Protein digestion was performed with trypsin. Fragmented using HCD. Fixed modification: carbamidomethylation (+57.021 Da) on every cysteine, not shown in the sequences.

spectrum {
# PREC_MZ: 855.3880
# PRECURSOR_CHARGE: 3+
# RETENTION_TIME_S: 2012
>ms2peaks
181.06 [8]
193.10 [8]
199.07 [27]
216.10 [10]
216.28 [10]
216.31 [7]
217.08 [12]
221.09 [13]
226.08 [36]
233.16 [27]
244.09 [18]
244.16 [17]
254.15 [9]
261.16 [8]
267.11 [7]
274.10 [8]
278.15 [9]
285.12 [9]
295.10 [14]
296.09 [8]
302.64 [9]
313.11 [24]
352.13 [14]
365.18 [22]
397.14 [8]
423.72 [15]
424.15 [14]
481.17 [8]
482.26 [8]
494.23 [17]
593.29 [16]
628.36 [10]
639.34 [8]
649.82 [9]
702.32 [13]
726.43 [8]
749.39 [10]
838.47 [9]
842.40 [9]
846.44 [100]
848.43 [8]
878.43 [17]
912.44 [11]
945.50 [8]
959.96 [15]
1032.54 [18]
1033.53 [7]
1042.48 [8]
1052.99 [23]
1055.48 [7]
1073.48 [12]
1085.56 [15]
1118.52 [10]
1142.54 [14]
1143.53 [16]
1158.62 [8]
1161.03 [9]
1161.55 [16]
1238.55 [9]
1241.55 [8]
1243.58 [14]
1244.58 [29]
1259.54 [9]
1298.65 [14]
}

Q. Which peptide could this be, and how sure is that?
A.
  ENSEGEYSQLEHESVPGVVESMK - 0.99

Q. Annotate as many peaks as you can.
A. 199.07 internal-SE-H2O; 216.10 a2; 217.08 internal-SE; 226.08 b2-H2O; 244.09 b2; 254.15 internal-VPG; 267.11 internal-EH; 274.10 internal-SEG; 278.15 y2; 313.11 b3-H2O; 365.18 y3; 423.72 y8^2; 482.26 internal-PGVVE; 494.23 y4; 593.29 y5; 649.82 y12^2; 749.39 y7; 846.44 y8; 878.43 y16^2; 945.50 y9; 959.96 y17^2; 1032.54 y10; 1052.99 y19^2; 1161.03 y21^2; 1298.65 y12

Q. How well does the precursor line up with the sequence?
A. The deviation from the calculated m/z of 855.3868 is +1.5 ppm.